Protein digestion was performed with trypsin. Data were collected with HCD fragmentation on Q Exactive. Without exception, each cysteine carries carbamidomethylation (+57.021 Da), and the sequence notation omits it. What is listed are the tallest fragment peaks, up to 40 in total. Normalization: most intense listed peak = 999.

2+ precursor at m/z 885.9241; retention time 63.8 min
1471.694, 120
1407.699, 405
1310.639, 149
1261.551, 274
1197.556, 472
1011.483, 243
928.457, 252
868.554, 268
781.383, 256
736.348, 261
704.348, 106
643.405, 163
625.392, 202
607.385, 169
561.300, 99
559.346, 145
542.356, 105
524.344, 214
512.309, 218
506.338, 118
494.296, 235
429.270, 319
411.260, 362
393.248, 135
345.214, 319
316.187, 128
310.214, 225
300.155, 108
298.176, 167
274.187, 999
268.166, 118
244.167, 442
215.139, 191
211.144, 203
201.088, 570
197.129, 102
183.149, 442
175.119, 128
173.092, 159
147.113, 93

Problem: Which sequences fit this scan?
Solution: AEVPLGEM[Oxidation]FGYATDVR - 0.99

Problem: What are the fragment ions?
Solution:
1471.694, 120 [y13]
1407.699, 405 [y13-CH4SO]
1310.639, 149 [y12-CH4SO]
1261.551, 274 [y11]
1197.556, 472 [y11-CH4SO]
1011.483, 243 [?]
928.457, 252 [y8]
868.554, 268 [?]
781.383, 256 [y7]
736.348, 261 [y13++]
704.348, 106 [y13-CH4SO++]
643.405, 163 [?]
625.392, 202 [?]
607.385, 169 [?]
561.300, 99 [y5]
559.346, 145 [?]
542.356, 105 [?]
524.344, 214 [?]
512.309, 218 [?]
506.338, 118 [?]
494.296, 235 [?]
429.270, 319 [?]
411.260, 362 [?]
393.248, 135 [?]
345.214, 319 [?]
316.187, 128 [?]
310.214, 225 [VPL internal]
300.155, 108 [b3]
298.176, 167 [?]
274.187, 999 [y2]
268.166, 118 [PLG internal]
244.167, 442 [?]
215.139, 191 [?]
211.144, 203 [?]
201.088, 570 [b2]
197.129, 102 [?]
183.149, 442 [?]
175.119, 128 [y1]
173.092, 159 [a2]
147.113, 93 [?]

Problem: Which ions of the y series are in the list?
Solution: y1, y2, y5, y7, y8, y11 and y13.